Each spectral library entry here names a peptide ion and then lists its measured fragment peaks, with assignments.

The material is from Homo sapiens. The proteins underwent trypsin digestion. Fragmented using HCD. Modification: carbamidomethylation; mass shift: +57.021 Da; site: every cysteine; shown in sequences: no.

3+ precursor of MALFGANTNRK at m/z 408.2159
    (101.071, 11)
    (102.055, 7)
    (104.053, 53) immonium M
    (110.071, 21)
    (120.081, 100) immonium F
    (127.086, 8)
    (129.102, 43) y1-H2O
    (130.069, 19)
    (130.086, 11) y1-NH3
    (136.076, 21)
    (147.113, 21) y1
    (157.133, 25) internal AL-CO
    (159.076, 13)
    (159.091, 8)
    (175.090, 33) a2
    (175.119, 17)
    (183.112, 11)
    (185.128, 11) internal AL
    (201.123, 10)
    (203.085, 20) b2
    (205.097, 11) internal FG
    (233.164, 19) internal LF-CO
    (240.134, 6)
    (261.158, 8) internal LF
    (315.686, 10)
    (352.196, 6) y6²⁺
    (380.706, 22) y7²⁺
    (417.258, 7) y3
    (454.240, 27) y8²⁺
    (504.255, 9)
    (518.244, 12)
    (518.308, 11) y4
    (543.324, 7)
    (615.321, 9) y5-NH3
    (630.364, 11)
    (632.343, 19) y5
    (703.388, 8) y6
    (743.375, 8) y7-NH3
    (760.405, 35) y7
    (907.475, 13) y8
Certainty: almost certain